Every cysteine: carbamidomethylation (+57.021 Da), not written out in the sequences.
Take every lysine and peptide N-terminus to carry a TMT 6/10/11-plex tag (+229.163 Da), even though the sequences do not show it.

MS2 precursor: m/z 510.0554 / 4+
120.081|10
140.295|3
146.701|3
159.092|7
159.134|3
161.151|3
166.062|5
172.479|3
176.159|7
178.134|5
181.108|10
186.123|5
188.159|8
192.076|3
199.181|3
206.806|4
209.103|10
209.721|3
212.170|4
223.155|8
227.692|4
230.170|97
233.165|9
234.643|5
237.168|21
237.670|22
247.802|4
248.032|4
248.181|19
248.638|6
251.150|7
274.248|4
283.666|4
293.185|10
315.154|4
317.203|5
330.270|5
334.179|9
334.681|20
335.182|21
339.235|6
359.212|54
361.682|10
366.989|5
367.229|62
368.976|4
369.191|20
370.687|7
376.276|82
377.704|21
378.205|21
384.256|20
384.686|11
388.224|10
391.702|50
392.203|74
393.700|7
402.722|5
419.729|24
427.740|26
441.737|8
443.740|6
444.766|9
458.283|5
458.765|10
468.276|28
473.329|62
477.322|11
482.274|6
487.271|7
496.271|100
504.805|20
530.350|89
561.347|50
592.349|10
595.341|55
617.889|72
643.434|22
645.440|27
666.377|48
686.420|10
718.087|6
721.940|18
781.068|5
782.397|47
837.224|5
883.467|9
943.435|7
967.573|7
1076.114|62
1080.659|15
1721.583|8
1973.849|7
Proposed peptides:
  EHVAHLLFLRDTK - 99%
Molecular formula: C88[13C]8H155N23[15N]2O23
Matched intensity: 39%
Protein match: Alpha-1-acid glycoprotein 2 (ORM2, P19652)
Protein positions: 114-126
Species: Homo sapiens
Observed mass: 2036.192 Da
Peak labels: imm F 120.081, tag ion 230.170, b2²⁺ 248.638, b1 359.212, y1 376.276, b6²⁺ 458.765, a2 468.276, y2 477.322, b2 496.271, y6²⁺ 504.805, y7²⁺ 561.347, y3 592.349, b3 595.341, y8²⁺ 617.889, b4 666.377, y9²⁺ 686.420, y10²⁺ 721.940

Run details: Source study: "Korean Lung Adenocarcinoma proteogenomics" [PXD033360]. The sample comes from Homo sapiens. Sample details: material: lung tissue; clinical group: never-smoker lung adenocarcinoma without EGFR or ALK alteration; extract: tryptic peptides, high-pH reversed-phase fraction, global proteome; fraction: 20. Proteins were cut into peptides with trypsin. The instrument was Q Exactive, and the fragmentation method was HCD.